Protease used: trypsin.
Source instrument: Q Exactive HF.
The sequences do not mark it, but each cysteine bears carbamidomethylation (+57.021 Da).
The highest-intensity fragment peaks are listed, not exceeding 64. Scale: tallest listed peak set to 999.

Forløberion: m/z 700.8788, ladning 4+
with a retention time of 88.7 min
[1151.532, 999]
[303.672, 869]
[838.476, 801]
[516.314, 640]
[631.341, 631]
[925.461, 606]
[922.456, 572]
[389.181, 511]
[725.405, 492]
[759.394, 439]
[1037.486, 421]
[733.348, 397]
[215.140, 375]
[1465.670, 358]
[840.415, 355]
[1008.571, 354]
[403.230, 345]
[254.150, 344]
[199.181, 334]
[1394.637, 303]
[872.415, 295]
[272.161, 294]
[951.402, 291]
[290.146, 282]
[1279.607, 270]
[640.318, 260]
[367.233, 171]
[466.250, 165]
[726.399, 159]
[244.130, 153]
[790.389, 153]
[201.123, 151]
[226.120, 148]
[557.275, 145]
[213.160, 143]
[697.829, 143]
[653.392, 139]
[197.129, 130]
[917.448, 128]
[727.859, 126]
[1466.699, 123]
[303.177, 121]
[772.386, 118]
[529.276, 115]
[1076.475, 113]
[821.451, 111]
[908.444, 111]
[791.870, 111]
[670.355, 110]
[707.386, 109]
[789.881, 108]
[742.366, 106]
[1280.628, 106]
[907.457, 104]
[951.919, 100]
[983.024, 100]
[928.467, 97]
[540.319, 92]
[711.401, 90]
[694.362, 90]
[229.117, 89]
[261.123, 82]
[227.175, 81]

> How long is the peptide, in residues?
Residue count: 26.

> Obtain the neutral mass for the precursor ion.
M = (m/z − 1.00728) × 4 = 2799.486 Da.

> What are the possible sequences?
ANKGTGPVLIGITLADKNDYQDLIDR, firm, 99%

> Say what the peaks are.
197.129 → int. PV
199.181 → int. LI-CO
201.123 → int. DL-CO
213.160 → int. VL
215.140 → int. IT
227.175 → int. LI
229.117 → int. DL
244.130 → int. DK
254.150 → int. GPV
272.161 → int. GIT
290.146 → y2
367.233 → int. GPVL
403.230 → y3
516.314 → y4
529.276 → b6
631.341 → y5
640.318 → y10++
697.829 → y11++
707.386 → b8-H2O
725.405 → b8
733.348 → y12++
742.366 → y6-NH3
759.394 → y6
789.881 → y13++
790.389 → y13++ isotope
821.451 → b9-NH3
838.476 → b9
840.415 → y14++
922.456 → y7
925.461 → y16++
1008.571 → b11
1037.486 → y8
1151.532 → y9
1279.607 → y10
1394.637 → y11
1465.670 → y12

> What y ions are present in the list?
y2, y3, y4, y5, y6, y7, y8, y9, y10, y11, y12, y13, y14 and y16.